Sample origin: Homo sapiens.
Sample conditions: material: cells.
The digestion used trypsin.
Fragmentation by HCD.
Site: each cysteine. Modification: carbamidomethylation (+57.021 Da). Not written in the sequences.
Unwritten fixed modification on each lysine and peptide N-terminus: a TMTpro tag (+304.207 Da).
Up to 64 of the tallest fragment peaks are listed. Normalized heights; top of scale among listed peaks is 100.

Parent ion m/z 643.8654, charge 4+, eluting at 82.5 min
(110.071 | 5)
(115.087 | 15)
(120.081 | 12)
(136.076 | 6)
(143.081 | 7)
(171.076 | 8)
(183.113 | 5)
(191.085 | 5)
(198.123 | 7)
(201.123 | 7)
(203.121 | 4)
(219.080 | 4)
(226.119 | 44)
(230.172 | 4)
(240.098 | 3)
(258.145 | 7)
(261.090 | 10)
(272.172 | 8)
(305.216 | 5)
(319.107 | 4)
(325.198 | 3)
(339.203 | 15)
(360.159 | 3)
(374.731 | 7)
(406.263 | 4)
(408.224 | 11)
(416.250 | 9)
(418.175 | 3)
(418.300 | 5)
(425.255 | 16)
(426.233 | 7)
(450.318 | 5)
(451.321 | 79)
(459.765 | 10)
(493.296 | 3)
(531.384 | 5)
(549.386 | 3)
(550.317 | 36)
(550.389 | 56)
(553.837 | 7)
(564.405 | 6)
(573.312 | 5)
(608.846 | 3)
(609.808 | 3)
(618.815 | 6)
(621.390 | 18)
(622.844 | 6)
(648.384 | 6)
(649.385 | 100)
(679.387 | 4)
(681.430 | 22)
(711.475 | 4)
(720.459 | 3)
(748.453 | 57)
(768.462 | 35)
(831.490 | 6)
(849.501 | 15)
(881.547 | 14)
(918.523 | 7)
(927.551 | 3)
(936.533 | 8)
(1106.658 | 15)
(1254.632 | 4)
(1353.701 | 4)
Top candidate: TSGVVTSCTGVLPQLSMVK
Confidence in the match: 99%
Also possible: none
Chemical formula: C99[13C]14H196N24[15N]4O34S2
Calculated mass: 2571.4261 Da
Protein match: DNA replication licensing factor MCM2 (MCM2, P49736)
Taxon: Homo sapiens
Neutral mass: 2571.432 Da
Order not shown by the fragments: C8-G10, P13-Q14
Fragment assignments:
int. VT-H2O 183.113
int. SM-CO 191.085
int. PQ-CO 198.123
int. VT 201.123
int. SM 219.080
int. PQ 226.119
int. TGV 258.145
tag ion 305.216
int. CTG 319.107
int. LPQ 339.203
b(1) 406.263
int. CTGV 418.175
int. PQLS 426.233
y(1) 451.321
b(2) 493.296
b(3) 550.317
y(2) 550.389
y(7) 2+ 553.837
a(4) 621.390
b(4) 649.385
y(3) 681.430
a(5) 720.459
b(5) 748.453
y(4) 768.462
b(6)-H2O 831.490
b(6) 849.501
y(5) 881.547
b(7)-H2O 918.523
b(7) 936.533
y(7) 1106.658
b(10) 1254.632
b(11) 1353.701